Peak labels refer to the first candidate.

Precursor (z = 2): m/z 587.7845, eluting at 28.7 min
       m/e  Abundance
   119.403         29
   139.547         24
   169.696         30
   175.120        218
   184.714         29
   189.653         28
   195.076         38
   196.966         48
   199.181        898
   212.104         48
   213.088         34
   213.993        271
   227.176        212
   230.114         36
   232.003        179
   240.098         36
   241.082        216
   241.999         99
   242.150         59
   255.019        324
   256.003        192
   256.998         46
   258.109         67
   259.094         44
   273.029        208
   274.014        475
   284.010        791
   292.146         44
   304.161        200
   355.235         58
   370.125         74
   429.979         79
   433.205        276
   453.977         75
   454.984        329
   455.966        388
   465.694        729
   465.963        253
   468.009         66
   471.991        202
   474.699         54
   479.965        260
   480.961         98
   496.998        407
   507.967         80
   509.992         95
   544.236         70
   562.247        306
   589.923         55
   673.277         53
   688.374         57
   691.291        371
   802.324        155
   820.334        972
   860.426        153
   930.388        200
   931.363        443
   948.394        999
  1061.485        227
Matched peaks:
m/z 175.12: y1 +R
m/z 304.16: y2 +E
m/z 433.21: y3 +Q[Deamidated]
m/z 562.25: y4 +E
m/z 691.29: y5 +E
m/z 820.33: y6 +E
m/z 948.39: y7 +Q
m/z 474.70: y7²⁺
m/z 1061.49: y8 +L
m/z 227.18: b2 +LL
m/z 355.24: b3 +Q
m/z 544.24: y4-H2O
m/z 673.28: y5-H2O
m/z 802.32: y6-H2O
m/z 930.39: y7-H2O
m/z 931.36: y7-NH3
m/z 465.69: y7-H2O²⁺
m/z 199.18: a2
m/z 230.11: int(QE-CO)
m/z 240.10: int(QE-H2O)
m/z 241.08: int(EE-H2O)
m/z 242.15: int(LQ)
m/z 258.11: int(QE)
m/z 259.09: int(EE)
Possible sequences:
#1 LLQEEEQ[Deamidated]ER (confidence 99%)
Source protein: Insulin receptor substrate 4 (IRS4, O14654); Protein positions: 1074-1082; Order taken from the database: none

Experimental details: The sample originates from Homo sapiens. Protease: trypsin. Dissociation method: HCD.